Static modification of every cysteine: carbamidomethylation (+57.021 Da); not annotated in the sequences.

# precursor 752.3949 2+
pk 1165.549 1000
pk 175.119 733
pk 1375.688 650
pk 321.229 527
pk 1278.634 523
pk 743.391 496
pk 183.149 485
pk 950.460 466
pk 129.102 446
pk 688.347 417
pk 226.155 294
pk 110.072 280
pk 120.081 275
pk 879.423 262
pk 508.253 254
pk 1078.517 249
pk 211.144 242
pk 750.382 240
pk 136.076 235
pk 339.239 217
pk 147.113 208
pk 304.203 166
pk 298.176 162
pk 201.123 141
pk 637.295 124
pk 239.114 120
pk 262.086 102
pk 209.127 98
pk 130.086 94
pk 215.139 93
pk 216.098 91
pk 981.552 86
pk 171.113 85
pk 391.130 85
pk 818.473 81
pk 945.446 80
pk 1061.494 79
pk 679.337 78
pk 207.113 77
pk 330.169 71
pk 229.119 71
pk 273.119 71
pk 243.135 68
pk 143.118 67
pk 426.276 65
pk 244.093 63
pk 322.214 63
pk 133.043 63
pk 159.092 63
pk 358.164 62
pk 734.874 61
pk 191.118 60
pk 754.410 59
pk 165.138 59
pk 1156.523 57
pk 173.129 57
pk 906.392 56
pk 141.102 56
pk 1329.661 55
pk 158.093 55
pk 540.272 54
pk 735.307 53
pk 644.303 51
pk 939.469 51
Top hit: KPLSQAELEAFDR
Confidence: 99%
Runners-up: none in contention
Modified residues: none | Mass error: +1.6 ppm | Matched intensity: 73% | Source protein: Probable phospholipid-transporting ATPase tat-5 (tat-5, G5EBH1) | Species: Caenorhabditis elegans | Order not fixed by the main ion series: A10-D12
Peak labels:
pk 1165.549 1000 [y10]
pk 175.119 733 [y1]
pk 1375.688 650 [y12]
pk 321.229 527 [b3-H2O]
pk 1278.634 523 [y11]
pk 743.391 496 [p-H2O++]
pk 183.149 485 [internal-PL-CO]
pk 950.460 466 [y8]
pk 129.102 446 [none]
pk 688.347 417 [y12++]
pk 226.155 294 [b2]
pk 110.072 280 [none]
pk 120.081 275 [imm F]
pk 879.423 262 [y7]
pk 508.253 254 [y4]
pk 1078.517 249 [y9]
pk 211.144 242 [internal-PL]
pk 750.382 240 [y6]
pk 136.076 235 [none]
pk 339.239 217 [b3]
pk 147.113 208 [none]
pk 304.203 166 [none]
pk 298.176 162 [internal-PLS]
pk 201.123 141 [internal-LS]
pk 637.295 124 [y5]
pk 239.114 120 [none]
pk 262.086 102 [none]
pk 209.127 98 [b2-NH3]
pk 130.086 94 [none]
pk 215.139 93 [internal-EL-CO]
pk 216.098 91 [internal-SQ]
pk 981.552 86 [none]
pk 171.113 85 [none]
pk 391.130 85 [none]
pk 818.473 81 [none]
pk 945.446 80 [none]
pk 1061.494 79 [y9-NH3]
pk 679.337 78 [y12-H2O++]
pk 207.113 77 [none]
pk 330.169 71 [none]
pk 229.119 71 [none]
pk 273.119 71 [y2-NH3]
pk 243.135 68 [internal-EL]
pk 143.118 67 [none]
pk 426.276 65 [b4]
pk 244.093 63 [none]
pk 322.214 63 [b3-NH3]
pk 133.043 63 [none]
pk 159.092 63 [none]
pk 358.164 62 [none]
pk 734.874 61 [none]
pk 191.118 60 [none]
pk 754.410 59 [b7]
pk 165.138 59 [none]
pk 1156.523 57 [none]
pk 173.129 57 [internal-LS-CO]
pk 906.392 56 [none]
pk 141.102 56 [none]
pk 1329.661 55 [b12]
pk 158.093 55 [y1-NH3]
pk 540.272 54 [none]
pk 735.307 53 [none]
pk 644.303 51 [none]
pk 939.469 51 [none]

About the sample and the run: Species listed for the study: Caenorhabditis elegans and Homo sapiens. Proteins were cut into peptides with trypsin. Spectra were acquired by HCD fragmentation; the instrument was Q Exactive HF.